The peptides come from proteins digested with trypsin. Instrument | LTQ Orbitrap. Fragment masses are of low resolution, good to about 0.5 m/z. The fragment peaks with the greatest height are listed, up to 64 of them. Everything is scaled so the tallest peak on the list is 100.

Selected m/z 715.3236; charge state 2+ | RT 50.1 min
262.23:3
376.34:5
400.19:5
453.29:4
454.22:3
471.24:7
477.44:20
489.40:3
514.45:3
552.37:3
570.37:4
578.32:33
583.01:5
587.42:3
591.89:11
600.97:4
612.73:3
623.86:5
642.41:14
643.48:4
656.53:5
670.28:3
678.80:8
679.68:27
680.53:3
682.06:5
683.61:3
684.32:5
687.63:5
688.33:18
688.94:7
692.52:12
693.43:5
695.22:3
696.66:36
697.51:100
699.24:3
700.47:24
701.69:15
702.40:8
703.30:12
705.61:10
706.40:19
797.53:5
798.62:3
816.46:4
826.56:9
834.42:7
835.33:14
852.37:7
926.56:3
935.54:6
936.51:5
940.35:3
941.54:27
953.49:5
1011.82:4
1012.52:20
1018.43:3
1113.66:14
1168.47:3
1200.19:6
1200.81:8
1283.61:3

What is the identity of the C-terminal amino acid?
The residue is lysine (K).

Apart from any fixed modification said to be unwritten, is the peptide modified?
The answer is yes: a heavy SILAC label on K13.

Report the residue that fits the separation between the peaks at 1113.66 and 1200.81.
The gap comes to 87.15. The residue that fits is serine (S), residue mass 87.03.

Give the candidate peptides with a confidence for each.
DNSTADELTTNDK(+6) (very strong)

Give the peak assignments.
400.19 b4-H2O | 489.40 b5 | 591.89 y11-H2O++ | 600.97 y11++ | 697.51 y6 | 706.40 parent-H2O++ | 826.56 y7 | 941.54 y8 | 1012.52 y9 | 1113.66 y10 | 1200.81 y11